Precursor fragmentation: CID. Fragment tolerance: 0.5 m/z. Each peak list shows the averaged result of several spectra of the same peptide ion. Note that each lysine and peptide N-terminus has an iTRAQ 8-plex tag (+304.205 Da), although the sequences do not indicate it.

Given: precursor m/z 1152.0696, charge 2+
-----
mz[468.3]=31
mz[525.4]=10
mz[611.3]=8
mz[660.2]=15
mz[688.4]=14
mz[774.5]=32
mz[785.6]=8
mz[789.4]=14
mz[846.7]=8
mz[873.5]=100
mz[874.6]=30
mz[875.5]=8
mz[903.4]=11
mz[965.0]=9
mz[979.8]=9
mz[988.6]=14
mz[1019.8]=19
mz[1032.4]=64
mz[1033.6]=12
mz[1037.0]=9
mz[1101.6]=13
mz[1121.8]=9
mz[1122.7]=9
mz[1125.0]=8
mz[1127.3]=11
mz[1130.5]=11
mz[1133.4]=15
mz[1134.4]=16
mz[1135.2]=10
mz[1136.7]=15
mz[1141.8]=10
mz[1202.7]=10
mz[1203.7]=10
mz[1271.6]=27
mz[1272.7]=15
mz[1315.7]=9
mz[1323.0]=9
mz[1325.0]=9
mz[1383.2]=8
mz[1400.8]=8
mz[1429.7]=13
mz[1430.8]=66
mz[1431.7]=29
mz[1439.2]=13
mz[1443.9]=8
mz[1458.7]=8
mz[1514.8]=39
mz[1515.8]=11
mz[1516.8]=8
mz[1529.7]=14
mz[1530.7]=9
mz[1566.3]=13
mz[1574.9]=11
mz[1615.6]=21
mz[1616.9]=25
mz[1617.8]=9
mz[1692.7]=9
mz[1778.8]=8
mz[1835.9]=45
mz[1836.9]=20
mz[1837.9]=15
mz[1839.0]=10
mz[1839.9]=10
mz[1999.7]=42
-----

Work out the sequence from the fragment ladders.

The precursor is at m/z 1152.0696, its charge is 2+, and its neutral mass is 2302.125 Da.

y series, read from the C-terminus, beginning at water plus a proton (19.018):
y ion 611.3: +592.3 = a gap of unknown composition
y ion 774.5: +163.2 = Y
y ion 873.5: +99.0 = V
y ion 988.6: +115.1 = D
y ion 1101.6: +113.0 = L/I
y ion 1271.6: +170.0 = a gap, perhaps A + V, or G + L/I
y ion 1400.8: +129.2 = E
y ion 1514.8: +114.0 = maybe N, or G + G
y ion 1615.6: +100.8 = T
y ion 1778.8: +163.2 = Y
y ion 1835.9: +57.1 = G
End of the y ladder to MH+: 467.2 = Y with the terminal +304.21

Stepping through the b ions from the N-terminus, beginning from a proton (1.007):
b1 468.3: +467.3 = Y with the terminal +304.21
b2 525.4: +57.1 = G
b3 688.4: +163.0 = Y
b4 789.4: +101.0 = T
b5 846.7: +57.3 = G
b6 903.4: +56.7 = G
b7 1032.4: +129.0 = E
b9 1202.7: +170.3 = a gap, perhaps A + V, or G + L/I
b10 1315.7: +113.0 = L/I
b11 1430.8: +115.1 = D
b12 1529.7: +98.9 = V
b13 1692.7: +163.0 = Y
MH+ minus water minus the last b ion: 592.4 = a gap of unknown composition

So far the sequence reads YGYTGGE(170.3 Da)LDVY(592.3 Da), with masses in place of the unread parts. Leu and Ile weigh the same, so both are written L.

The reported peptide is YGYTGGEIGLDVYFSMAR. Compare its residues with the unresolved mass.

170.3: IG, 170.106 by calculation
592.3: FSMAR, 592.279 by calculation
Its calculated mass is 2302.125 Da, and the precursor gives 2302.125.

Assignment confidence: secure
Ions assigned:
mz,ion
611.3,y5+
774.5,y6+
873.5,y7+
988.6,y8+
1101.6,y9+
1271.6,y11+
1400.8,y12+
1514.8,y14+
1615.6,y15+
1778.8,y16+
1835.9,y17+
468.3,b1+
525.4,b2+
688.4,b3+
789.4,b4+
846.7,b5+
903.4,b6+
1032.4,b7+
1202.7,b9+
1315.7,b10+
1430.8,b11+
1529.7,b12+
1692.7,b13+
660.2,a3+
874.6,y7+ iso1
1272.7,y11+ iso1
1431.7,b11+ iso1
1515.8,y14+ iso1
1530.7,b12+ iso1
1836.9,y17+ iso1